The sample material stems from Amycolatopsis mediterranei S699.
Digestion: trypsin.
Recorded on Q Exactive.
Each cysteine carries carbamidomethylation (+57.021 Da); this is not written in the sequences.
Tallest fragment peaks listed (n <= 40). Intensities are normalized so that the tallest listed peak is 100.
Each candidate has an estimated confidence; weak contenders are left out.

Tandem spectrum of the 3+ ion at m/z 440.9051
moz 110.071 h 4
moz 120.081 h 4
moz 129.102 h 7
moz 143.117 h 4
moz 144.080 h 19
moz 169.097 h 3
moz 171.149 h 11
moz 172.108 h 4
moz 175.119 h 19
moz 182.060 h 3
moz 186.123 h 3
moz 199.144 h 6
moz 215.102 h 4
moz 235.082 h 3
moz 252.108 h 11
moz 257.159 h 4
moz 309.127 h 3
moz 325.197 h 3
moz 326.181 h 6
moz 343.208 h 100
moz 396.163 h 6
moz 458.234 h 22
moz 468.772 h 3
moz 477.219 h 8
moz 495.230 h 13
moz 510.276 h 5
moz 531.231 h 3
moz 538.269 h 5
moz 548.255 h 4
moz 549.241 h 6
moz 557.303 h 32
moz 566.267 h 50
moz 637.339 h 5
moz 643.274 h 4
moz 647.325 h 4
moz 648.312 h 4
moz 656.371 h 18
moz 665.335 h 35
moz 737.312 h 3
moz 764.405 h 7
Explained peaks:
175.12: y1
343.21: y3
172.11: y3^2
458.23: y4
557.30: y5
656.37: y6
252.11: b2
309.13: b3
396.16: b4
495.23: b5
566.27: b6
665.34: b7
764.41: b8
325.20: y3-H2O
326.18: y3-NH3
235.08: b2-NH3
477.22: b5-H2O
548.26: b6-H2O
549.24: b6-NH3
647.33: b7-H2O
648.31: b7-NH3
538.27: a6
637.34: a7
169.10: int. PA
171.15: int. VV-CO
199.14: int. VV
215.10: int. VD
110.07: H immonium
First choice: NHGSVAVVVDPAR - very high, 99%
PTMs: none; Formula: C56H93N19O18; Theoretical neutral mass: 1319.6946 Da; Backbone bonds with an ion: 10 of 12; Taxon: Amycolatopsis mediterranei; Measured neutral mass: 1319.693 Da